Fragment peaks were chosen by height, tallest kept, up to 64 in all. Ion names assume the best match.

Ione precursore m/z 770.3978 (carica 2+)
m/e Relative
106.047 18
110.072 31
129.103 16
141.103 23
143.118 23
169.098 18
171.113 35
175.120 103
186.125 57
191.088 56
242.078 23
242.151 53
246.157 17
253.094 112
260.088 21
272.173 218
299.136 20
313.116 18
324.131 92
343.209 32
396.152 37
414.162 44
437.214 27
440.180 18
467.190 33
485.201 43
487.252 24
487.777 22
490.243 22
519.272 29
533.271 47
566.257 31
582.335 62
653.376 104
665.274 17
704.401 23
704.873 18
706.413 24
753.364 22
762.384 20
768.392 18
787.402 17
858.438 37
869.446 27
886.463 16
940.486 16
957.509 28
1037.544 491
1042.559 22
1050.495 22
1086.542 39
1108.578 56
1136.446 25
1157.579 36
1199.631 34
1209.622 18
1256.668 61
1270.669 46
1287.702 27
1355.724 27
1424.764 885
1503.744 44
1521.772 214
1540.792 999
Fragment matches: {"y1": 175.120, "y5": 533.271, "y9^2": 487.777, "y12": 1287.702, "y13": 1424.764, "b2": 253.094, "b3": 324.131, "b4": 437.214, "b5": 566.257, "y9-17": 957.509, "y10-17": 1086.542, "y11-17": 1199.631, "y12-17": 1270.669, "immonium H": 110.072}
Rank 1: DHALEALTRPSSSR (confidence 0.99)
Molecular formula: C63H106N22O23
Calculated monoisotopic mass: 1538.7801 Da
Mass error: +0.6 ppm
Source protein: Acyl-CoA dehydrogenase YdbM (ydbM, A0ABY3ZDR6)
Position in protein: 274-287
Protein's organism: Streptomyces rimosus

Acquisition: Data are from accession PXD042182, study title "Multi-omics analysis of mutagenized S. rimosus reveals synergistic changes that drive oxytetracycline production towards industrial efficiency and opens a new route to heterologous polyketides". The origin of the sample is Streptomyces rimosus subsp. rimosus. Protein digestion was performed with trypsin. Data acquired on Q Exactive HF. Fragment m/z values are singly charged equivalents where a charge could be assigned, and as recorded otherwise.